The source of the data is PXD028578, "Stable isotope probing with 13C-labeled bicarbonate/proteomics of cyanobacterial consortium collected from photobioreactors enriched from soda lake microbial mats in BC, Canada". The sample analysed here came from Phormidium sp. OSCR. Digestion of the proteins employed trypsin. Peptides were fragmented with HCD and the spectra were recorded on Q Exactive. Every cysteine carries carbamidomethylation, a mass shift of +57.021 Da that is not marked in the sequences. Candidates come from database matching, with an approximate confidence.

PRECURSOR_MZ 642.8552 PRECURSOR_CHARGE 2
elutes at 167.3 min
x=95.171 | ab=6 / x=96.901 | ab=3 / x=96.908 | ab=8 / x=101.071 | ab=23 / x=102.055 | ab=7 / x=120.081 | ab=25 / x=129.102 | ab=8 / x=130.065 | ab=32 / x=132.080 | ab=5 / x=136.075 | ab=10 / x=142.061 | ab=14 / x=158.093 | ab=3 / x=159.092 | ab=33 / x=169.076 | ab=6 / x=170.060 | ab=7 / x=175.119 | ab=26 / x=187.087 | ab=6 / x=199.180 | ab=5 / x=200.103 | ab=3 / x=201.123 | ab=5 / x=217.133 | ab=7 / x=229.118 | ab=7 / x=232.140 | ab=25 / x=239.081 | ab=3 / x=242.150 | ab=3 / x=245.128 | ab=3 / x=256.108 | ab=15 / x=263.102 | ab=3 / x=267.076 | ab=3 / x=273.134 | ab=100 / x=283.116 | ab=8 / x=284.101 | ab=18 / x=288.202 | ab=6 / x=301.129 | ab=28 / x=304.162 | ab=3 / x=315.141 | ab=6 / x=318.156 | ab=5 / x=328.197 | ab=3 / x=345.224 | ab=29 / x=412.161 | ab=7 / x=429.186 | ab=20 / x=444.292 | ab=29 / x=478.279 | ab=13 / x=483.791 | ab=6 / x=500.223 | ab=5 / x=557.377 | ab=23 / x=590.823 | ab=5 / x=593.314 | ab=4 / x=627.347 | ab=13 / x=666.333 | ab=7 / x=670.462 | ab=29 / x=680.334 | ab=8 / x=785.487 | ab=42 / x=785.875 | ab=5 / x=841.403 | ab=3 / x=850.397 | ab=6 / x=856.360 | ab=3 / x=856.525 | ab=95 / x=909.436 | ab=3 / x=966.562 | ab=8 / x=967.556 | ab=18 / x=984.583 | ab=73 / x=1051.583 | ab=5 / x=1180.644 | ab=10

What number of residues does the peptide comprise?
A total of 11 residues.

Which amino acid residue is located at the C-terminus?
Arginine, R.

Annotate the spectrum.
175.119 [y1], 232.140 [y2], 345.224 [y3], 444.292 [y4], 557.377 [y5], 670.462 [y6], 785.487 [y7], 856.525 [y8], 984.583 [y9], 301.129 [b2], 429.186 [b3], 500.223 [b4], 158.093 [y1-NH3], 328.197 [y3-NH3], 967.556 [y9-NH3], 483.791 [y9-H2O²⁺], 283.116 [b2-H2O], 284.101 [b2-NH3], 412.161 [b3-NH3], 273.134 [a2], 200.103 [int(QA)], 201.123 [int(DL-CO)], 229.118 [int(DL)], 101.071 [imm. Q], 159.092 [imm. W]

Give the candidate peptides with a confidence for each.
NWQADLIVLGR (confident, 99%)

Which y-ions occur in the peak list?
y1, y2, y3, y4, y5, y6, y7, y8 and y9.